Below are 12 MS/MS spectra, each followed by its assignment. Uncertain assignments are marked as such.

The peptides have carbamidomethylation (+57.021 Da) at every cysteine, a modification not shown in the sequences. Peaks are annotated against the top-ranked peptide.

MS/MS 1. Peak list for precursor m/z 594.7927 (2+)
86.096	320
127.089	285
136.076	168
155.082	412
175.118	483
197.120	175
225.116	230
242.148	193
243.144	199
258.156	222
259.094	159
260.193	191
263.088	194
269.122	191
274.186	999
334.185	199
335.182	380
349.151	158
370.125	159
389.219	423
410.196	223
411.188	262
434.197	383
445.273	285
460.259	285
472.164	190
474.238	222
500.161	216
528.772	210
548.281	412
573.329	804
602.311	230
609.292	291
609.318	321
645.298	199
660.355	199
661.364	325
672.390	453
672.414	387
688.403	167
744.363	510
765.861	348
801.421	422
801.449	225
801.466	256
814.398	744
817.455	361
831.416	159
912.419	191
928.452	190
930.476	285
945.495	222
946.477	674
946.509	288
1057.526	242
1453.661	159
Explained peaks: 175.118 y1 +R, 274.186 y2 +V, 389.219 y3 +D, 460.259 y4 +A, 573.329 y5 +L, 672.414 y6 +V, 801.449 y7 +E, 930.476 y8 +E, 500.161 b5-NH3, 86.096 Imm-L/I
ID: SGNEEVLADVR
Match probability: 99%
Chemical formula: C48H81N15O20; Monoisotopic mass: 1187.5782 Da; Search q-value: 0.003; Residues whose order the peaks leave open: S1-N3

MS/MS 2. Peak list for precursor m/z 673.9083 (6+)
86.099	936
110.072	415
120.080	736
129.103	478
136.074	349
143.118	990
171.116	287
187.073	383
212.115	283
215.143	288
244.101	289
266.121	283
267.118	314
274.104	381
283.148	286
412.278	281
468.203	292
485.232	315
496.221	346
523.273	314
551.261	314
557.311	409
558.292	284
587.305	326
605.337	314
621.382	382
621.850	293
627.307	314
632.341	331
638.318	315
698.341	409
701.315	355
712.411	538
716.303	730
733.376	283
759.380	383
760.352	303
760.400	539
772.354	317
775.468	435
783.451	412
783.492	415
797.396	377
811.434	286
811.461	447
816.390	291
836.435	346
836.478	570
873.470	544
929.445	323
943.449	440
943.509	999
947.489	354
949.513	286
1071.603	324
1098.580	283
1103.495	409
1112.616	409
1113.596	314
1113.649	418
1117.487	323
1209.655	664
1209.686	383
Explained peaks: 712.411 y7, 171.116 b2 +IG, 129.103 y1-H2O, 143.118 a2, 86.099 Imm-L/I, 120.080 Imm-F, 136.074 Imm-Y
ID: IGWRYSLLFVGLLQLNIVIFGALLRPIFIRGPASPK
Match probability: 25%

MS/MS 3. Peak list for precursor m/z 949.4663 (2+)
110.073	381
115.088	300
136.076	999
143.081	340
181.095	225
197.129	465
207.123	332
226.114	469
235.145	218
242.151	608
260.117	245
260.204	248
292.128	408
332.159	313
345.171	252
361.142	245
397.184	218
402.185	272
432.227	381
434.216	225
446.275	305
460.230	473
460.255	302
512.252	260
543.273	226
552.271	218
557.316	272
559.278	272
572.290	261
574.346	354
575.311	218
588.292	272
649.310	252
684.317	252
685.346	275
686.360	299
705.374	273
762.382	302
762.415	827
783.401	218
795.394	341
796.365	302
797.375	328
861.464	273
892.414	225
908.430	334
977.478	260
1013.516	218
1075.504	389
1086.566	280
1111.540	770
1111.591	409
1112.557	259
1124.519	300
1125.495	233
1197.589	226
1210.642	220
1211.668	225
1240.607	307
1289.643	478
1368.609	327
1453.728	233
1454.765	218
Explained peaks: none made
ID: unassigned

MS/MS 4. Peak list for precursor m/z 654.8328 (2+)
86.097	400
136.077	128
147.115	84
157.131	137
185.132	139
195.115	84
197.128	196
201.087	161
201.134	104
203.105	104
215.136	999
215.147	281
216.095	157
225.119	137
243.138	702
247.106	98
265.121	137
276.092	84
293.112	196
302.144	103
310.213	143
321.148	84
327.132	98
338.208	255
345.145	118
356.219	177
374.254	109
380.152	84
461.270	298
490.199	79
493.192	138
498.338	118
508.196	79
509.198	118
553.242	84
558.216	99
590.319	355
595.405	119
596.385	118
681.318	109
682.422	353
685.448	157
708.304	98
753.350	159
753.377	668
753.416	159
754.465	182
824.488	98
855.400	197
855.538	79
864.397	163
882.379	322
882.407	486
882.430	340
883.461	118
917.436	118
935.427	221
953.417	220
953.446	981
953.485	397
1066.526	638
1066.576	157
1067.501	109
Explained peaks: 147.115 y1 +K, 461.270 y4 +SQV, 590.319 y5 +E, 753.377 y6 +Y, 882.430 y7 +E, 953.446 y8 +A, 1066.526 y9 +I, 243.138 b2 +EI, 356.219 b3 +I, 935.427 b8, 864.397 y7-H2O, 338.208 b3-H2O, 917.436 b8-H2O, 215.136 a2, 201.087 int(AE), 293.112 int(EY), 493.192 int(AEYE), 86.097 Imm-L/I, 136.077 Imm-Y
ID: EIIAEYESQVK
Match probability: 95%
Chemical formula: C58H93N13O21; Monoisotopic mass: 1307.6609 Da; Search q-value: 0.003; Residues whose order the peaks leave open: E1-I2, Q9-V10

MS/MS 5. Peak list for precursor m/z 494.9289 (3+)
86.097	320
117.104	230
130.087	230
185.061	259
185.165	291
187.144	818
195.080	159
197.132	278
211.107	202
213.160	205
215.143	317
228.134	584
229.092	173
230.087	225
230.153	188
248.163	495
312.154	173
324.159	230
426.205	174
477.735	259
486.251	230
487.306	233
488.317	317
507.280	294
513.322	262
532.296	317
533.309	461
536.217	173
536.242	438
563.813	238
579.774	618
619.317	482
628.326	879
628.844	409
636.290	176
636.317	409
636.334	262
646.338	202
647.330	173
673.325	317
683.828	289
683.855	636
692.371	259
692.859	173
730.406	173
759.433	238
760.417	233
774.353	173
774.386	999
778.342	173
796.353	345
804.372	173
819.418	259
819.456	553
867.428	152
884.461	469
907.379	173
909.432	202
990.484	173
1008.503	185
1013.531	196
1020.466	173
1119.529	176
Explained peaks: none made
ID: unknown

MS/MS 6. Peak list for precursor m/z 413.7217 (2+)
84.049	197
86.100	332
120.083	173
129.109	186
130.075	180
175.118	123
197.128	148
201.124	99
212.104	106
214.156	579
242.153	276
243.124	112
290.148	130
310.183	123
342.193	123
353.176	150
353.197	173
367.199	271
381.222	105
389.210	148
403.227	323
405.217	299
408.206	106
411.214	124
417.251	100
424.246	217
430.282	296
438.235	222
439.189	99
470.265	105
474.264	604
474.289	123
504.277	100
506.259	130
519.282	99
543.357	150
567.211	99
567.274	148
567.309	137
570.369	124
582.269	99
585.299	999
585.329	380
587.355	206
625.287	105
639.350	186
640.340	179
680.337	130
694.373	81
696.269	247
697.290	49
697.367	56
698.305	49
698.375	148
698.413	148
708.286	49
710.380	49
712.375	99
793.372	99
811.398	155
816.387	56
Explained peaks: 175.118 y1 +R, 290.148 y2 +D, 403.227 y3 +L, 474.264 y4 +A, 587.355 y5 +I, 353.176 b3 +[Gln->pyro-Glu]-QQI, 698.375 y6-NH3, 519.282 b5-H2O, 212.104 a2, 405.217 precursor-NH3 2+
ID: [Gln->pyro-Glu]-QQIALDR
Match probability: 75%

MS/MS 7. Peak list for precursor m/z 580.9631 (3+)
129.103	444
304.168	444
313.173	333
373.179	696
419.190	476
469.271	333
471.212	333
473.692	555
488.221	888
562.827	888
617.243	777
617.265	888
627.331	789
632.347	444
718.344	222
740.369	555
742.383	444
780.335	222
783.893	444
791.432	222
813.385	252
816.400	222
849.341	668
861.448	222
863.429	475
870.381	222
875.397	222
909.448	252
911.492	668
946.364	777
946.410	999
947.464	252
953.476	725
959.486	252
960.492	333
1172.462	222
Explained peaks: 562.827 y10 2+, 627.331 y11 2+ +E, 742.383 y13 2+ +DD, 373.179 b3 +TRD, 488.221 b4 +D, 617.243 b5 +E, 813.385 b7 +PV, 783.893 b14 2+, 911.492 y8-NH3, 718.344 b13-H2O 2+, 471.212 int(CGRP)
ID: TRDDEPVCGRPLGIR
Match probability: 85%
Chemical formula: C71H121N25O24S; Monoisotopic mass: 1739.8737 Da; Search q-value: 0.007; Residues whose order the peaks leave open: T1-R2, P6-V7, C8-I14

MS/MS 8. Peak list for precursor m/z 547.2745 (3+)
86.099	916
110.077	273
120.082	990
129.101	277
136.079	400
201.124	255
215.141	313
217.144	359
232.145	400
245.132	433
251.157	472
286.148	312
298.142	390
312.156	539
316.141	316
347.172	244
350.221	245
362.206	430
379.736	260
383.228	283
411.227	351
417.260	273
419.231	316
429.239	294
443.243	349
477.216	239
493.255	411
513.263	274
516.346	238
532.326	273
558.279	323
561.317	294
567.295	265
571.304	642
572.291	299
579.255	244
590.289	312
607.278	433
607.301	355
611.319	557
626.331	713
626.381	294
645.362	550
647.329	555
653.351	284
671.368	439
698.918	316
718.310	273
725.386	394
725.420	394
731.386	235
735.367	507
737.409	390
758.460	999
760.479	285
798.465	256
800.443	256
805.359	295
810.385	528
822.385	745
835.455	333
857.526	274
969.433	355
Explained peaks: 362.206 y3 +NTK, 822.385 y7, 429.239 b4, 671.368 b6 +LE, 805.359 y7-NH3, 298.142 b3-H2O, 411.227 b4-H2O, 653.351 b6-H2O, 477.216 int(FSQN), 86.099 Imm-L/I, 120.082 Imm-F
ID: VDTILEFSQNMNTK
Match probability: 90%
Chemical formula: C70H114N18O25S; Monoisotopic mass: 1638.7923 Da; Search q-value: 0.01; Residues whose order the peaks leave open: V1-I4, L5-E6, S8-M11, N12-K14

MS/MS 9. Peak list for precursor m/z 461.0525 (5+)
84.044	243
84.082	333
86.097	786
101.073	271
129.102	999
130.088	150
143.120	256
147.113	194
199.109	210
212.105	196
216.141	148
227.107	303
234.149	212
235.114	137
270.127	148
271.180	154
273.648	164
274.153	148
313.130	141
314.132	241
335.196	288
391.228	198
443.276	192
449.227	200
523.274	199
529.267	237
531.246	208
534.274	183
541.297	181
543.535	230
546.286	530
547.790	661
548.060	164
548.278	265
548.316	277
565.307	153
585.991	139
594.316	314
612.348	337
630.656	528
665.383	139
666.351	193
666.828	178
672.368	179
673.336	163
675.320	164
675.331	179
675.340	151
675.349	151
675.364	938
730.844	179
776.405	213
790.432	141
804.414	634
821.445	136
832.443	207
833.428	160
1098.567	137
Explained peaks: 147.113 y1 +K, 234.149 y2 +S, 335.196 y3 +T, 449.227 y4 +N, 546.286 y5 +P, 273.648 y5 2+, 675.349 y12 2+, 832.443 y15 2+ +SVQ, 630.656 y17 3+ +PE, 821.445 b15 2+, 585.991 b16 3+ +N, 129.102 y1-H2O, 130.088 y1-NH3, 529.267 y5-NH3, 1098.567 y10-NH3, 666.351 y12-H2O 2+, 666.828 y12-NH3 2+, 143.120 a2, 84.044 Imm-E-H2O, 84.082 Imm-K-NH3, 86.097 Imm-L/I, 101.073 Imm-Q
ID: LGIKPESVQPHRPTTNPNTSK
Match probability: 90%
Chemical formula: C99H165N31O32; Monoisotopic mass: 2300.2237 Da; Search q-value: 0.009; Residues whose order the peaks leave open: L1-K4, P5-E6, S7-Q9, P10-T15

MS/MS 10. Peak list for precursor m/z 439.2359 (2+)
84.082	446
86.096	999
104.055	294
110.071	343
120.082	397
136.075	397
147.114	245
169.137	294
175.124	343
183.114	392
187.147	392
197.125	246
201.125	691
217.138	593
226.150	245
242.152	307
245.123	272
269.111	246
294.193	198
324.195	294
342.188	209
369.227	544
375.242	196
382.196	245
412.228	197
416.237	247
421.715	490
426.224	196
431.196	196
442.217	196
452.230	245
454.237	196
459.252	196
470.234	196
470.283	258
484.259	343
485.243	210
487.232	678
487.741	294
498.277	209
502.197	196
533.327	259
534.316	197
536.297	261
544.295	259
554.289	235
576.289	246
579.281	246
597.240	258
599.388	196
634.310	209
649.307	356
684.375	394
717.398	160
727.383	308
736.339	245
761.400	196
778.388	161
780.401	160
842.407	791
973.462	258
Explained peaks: none made
ID: none found

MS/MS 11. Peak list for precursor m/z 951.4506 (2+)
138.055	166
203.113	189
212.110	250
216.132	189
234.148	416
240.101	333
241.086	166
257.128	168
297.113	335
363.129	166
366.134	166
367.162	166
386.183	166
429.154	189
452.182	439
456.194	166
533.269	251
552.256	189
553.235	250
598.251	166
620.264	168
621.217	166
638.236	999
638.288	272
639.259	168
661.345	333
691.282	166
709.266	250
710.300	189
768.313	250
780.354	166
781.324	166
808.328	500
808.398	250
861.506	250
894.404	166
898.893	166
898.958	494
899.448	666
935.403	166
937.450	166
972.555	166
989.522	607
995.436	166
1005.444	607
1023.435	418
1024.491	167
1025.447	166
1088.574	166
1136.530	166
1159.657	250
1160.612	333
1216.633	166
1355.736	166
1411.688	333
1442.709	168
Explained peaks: none made
ID: unassigned

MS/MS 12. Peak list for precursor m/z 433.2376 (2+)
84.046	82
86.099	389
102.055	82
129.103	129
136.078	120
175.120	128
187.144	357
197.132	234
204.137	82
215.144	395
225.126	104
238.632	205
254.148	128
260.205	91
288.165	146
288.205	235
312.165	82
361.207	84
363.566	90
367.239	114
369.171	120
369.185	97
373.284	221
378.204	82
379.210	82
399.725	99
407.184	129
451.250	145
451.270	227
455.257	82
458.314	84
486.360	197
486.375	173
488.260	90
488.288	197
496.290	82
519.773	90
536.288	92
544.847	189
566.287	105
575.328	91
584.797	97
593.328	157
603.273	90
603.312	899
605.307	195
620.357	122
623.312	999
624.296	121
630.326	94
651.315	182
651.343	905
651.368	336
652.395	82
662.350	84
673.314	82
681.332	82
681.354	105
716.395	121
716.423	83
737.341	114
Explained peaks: 175.120 y1 +R, 288.205 y2 +L, 488.288 y4 +AE, 651.343 y5 +Y, 215.144 b2 +TL, 378.204 b3 +Y, 197.132 b2-H2O, 187.144 a2, 84.046 Imm-E-H2O, 86.099 Imm-L/I, 102.055 Imm-E, 136.078 Imm-Y
ID: TLYAELR
Match probability: 60%

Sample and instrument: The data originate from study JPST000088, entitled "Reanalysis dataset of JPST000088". This one is from Homo sapiens. The enzyme used for digestion was trypsin. Source instrument: TripleTOF 5600.